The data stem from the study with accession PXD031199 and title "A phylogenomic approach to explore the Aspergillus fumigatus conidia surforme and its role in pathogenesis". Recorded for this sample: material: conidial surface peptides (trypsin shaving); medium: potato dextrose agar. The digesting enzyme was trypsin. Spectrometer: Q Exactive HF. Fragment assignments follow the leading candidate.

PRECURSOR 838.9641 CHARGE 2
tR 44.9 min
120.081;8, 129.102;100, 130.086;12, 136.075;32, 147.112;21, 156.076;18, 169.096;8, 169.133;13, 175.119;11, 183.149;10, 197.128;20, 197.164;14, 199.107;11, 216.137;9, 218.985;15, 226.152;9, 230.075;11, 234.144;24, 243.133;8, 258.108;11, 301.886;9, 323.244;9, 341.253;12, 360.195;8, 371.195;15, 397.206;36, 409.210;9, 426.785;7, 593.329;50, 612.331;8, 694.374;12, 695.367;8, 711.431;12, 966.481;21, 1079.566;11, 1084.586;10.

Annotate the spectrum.
y1-H2O at 129.102, y1-NH3 at 130.086, Y immonium at 136.075, y1 at 147.112, int. PV-CO at 169.133, int. PV at 197.128, int. TP at 199.107, y2-H2O at 216.137, y2 at 234.144, int. LE at 243.133, int. EQ at 258.108, b3-H2O at 323.244, b3 at 341.253, y3 at 397.206, y5 at 593.329, y6 at 694.374, b6 at 711.431, y9 at 966.481, y10 at 1079.566, b10 at 1084.586

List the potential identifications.
KVLEQLSGQTPVYSK
Conf.: very strong, 99%
Other candidates: nothing close

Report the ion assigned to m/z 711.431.
m/z 711.431 is assigned as b6, that is, the first 6 residues (KVLEQL), charge 1+.

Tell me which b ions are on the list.
b3, b6 and b10.

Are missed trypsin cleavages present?
1 found, after K1.